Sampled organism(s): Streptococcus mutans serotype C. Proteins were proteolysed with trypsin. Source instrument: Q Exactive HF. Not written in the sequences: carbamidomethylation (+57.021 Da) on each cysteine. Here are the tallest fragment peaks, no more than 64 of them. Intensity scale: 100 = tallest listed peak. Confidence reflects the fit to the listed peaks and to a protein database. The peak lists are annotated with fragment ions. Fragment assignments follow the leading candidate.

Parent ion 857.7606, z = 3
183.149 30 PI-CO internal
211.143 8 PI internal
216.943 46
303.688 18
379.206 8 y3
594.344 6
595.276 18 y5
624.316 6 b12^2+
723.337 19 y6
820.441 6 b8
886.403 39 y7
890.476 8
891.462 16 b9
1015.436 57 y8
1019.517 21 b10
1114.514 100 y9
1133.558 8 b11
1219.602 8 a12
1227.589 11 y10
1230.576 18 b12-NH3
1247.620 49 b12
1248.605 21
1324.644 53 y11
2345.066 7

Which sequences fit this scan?
SSVGLRGYAQNNPIVEYQSEGFR
Estimated confidence: 99%
Alternative assignments: -

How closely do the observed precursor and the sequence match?
The m/z calculates to 857.7577, so the error is +3.3 ppm.

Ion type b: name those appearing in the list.
b8, b9, b10, b11 and b12.

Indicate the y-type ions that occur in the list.
y3, y5, y6, y7, y8, y9, y10 and y11.